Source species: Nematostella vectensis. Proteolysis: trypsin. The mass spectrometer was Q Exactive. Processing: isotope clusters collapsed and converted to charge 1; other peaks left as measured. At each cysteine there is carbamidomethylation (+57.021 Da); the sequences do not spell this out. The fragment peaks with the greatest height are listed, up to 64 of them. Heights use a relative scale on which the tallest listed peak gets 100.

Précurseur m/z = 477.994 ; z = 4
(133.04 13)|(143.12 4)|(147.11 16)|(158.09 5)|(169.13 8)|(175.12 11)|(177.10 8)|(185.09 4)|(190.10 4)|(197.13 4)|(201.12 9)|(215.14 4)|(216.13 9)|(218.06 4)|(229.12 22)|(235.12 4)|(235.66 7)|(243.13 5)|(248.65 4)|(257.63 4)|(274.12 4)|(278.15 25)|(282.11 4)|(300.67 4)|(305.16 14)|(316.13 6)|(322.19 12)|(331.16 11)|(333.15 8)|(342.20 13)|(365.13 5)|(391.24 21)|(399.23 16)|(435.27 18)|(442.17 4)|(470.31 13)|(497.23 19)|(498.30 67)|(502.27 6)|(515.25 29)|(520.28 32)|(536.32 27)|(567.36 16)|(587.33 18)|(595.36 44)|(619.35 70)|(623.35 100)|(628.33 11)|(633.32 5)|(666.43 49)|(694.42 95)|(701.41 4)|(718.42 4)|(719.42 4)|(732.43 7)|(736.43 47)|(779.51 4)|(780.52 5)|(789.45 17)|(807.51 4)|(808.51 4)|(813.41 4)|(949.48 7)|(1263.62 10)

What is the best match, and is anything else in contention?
{"SKDPSIQGFCGIVEIMK": 0.99}

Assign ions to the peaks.
133.04 [immonium C(cam)], 147.11 [y1], 216.13 [b2], 278.15 [y2], 331.16 [b3], 333.15 [int(QGF)], 342.20 [int(IVE)], 365.13 [int(GFC)], 391.24 [y3], 497.23 [b5-H2O], 502.27 [y4-H2O], 515.25 [b5], 520.28 [y4], 619.35 [y5], 628.33 [b6], 732.43 [y6], 789.45 [y7], 813.41 [b8], 949.48 [y8], 1263.62 [y11-H2O]